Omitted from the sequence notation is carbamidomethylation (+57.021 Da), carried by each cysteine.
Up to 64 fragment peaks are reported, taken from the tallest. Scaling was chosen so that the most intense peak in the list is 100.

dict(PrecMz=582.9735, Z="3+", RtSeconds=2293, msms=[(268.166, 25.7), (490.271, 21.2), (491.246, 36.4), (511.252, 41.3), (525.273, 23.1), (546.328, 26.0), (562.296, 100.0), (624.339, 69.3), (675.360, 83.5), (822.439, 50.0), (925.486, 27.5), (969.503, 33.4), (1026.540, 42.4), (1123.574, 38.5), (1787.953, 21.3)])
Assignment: VAADPGLPGFFESLAGAK (90%)
PTMs: none
Monoisotopic mass: 1745.8988 Da
Error: -0.1 ppm
Intensity explained: 84%
Bonds covered: 7 of 17
Protein: FKBP-type peptidyl-prolyl isomerase, trigger factor family (MXAN_1178, Q1DD35)
Location: 168-185
Protein's organism: Myxococcus xanthus
Observed mass: 1745.899 Da
Residues whose order the peaks leave open: V1-G6, S13-K18
Marked peaks: 268.166 -> internal-PGL; 511.252 -> b6; 546.328 -> y6; 562.296 -> y11 2+; 624.339 -> b7; 675.360 -> y7; 822.439 -> y8; 925.486 -> b10; 969.503 -> y9; 1026.540 -> y10; 1123.574 -> y11

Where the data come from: Taxon: Myxococcus xanthus DK 1622. Recorded for this sample: strain: DK1622 background; material: cells. Proteolytic enzyme: trypsin. The instrument in this experiment was Orbitrap Exploris 480; ions were fragmented by HCD.